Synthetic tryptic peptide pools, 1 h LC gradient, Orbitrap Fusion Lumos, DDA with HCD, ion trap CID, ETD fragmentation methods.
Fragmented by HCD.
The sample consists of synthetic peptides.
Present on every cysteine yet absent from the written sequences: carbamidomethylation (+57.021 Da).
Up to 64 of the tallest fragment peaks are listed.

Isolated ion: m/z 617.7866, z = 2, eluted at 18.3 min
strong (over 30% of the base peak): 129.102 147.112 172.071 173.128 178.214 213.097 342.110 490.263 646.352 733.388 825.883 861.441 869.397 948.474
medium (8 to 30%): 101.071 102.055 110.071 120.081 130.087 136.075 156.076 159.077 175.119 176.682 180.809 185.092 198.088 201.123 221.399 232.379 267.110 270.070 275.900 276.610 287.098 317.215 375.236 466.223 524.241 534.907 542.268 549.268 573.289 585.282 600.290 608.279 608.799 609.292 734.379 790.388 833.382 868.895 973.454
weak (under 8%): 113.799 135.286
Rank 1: NGDSQSGVDSLR [almost certain]
PTMs: none
Chemical formula: C47H79N17O22
Calculated monoisotopic mass: 1233.5586 Da
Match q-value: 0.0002
Matched peaks:
mz,ion
101.071,imm. Q
172.071,b2
175.119,y1
270.070,b3-NH3
287.098,b3
375.236,y3
466.223,y9-NH3 2+
490.263,y4
646.352,y6
733.388,y7
734.379,y7 isotope
861.441,y8
948.474,y9